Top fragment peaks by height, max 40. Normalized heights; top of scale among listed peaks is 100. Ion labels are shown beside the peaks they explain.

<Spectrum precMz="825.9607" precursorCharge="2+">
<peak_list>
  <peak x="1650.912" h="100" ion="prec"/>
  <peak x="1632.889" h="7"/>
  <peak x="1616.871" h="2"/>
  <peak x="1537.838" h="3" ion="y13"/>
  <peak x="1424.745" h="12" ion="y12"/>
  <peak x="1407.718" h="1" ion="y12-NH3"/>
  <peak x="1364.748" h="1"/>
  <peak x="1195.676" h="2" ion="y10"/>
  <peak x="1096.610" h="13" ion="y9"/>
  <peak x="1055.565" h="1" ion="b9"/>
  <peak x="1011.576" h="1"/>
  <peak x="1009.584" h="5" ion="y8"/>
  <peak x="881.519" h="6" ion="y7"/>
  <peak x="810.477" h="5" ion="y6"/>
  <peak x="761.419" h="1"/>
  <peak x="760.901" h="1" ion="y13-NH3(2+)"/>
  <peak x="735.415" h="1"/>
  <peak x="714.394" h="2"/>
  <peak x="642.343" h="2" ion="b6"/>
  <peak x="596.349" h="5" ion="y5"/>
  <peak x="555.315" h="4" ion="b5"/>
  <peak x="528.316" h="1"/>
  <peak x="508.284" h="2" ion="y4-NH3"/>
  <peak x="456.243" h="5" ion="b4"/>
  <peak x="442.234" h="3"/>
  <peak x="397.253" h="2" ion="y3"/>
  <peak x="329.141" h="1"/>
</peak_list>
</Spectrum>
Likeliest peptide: ILNDVSQAK[+86.0368]AQHLK
Est. probability: 90%
Also possible: none
Elemental formula: C72H123N21O23; Precursor error: -2.0 ppm; Matched intensity: 89%; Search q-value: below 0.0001; Protein: Peroxisomal carnitine O-octanoyltransferase (Crot, Q9DC50); Protein positions: 376-389; Species: Mus musculus; Residues whose order the peaks leave open: N3-D4, A10-Q11, H12-K14

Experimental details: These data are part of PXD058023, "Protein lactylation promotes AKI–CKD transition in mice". The sample was prepared from Mus musculus. Peptides were produced with trypsin as the protease. Data acquired on timsTOF Pro. Charge deconvolution was applied to those fragments whose charge was readable.